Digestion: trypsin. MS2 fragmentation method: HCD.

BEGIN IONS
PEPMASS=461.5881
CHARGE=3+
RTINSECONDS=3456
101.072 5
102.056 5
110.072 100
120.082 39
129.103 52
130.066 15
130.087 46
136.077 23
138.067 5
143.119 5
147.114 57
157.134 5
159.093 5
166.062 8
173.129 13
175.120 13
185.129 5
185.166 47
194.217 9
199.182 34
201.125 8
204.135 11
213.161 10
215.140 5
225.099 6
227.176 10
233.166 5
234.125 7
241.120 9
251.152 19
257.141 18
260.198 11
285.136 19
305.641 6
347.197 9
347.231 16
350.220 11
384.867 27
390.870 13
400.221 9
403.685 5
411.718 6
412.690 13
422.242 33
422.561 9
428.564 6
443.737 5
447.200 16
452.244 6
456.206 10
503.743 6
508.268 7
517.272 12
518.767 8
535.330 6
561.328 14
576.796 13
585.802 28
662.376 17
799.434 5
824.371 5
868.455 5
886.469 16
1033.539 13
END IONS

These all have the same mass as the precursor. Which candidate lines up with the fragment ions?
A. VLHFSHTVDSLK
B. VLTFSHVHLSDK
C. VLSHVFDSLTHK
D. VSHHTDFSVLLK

VLHFSHTVDSLK, listed as A.

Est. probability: 99%
Peaks accounted for:
110.072	H immonium
120.082	F immonium
129.103	y1-H2O
130.087	y1-NH3
147.114	y1
173.129	int. TV-CO
185.166	a2
201.125	int. TV
213.161	b2
225.099	int. SH
251.152	int. LH
257.141	int. HF-CO
260.198	y2
285.136	int. HF
347.231	y3
350.220	b3
390.870	y10^3
400.221	y7^2
411.718	b7^2
428.564	y11^3
443.737	y8^2
452.244	b8-H2O^2
508.268	y9-H2O^2
517.272	y9^2
518.767	b9^2
561.328	y5
576.796	y10-H2O^2
585.802	y10^2
662.376	y6
799.434	y7
868.455	y8-H2O
886.469	y8
1033.539	y9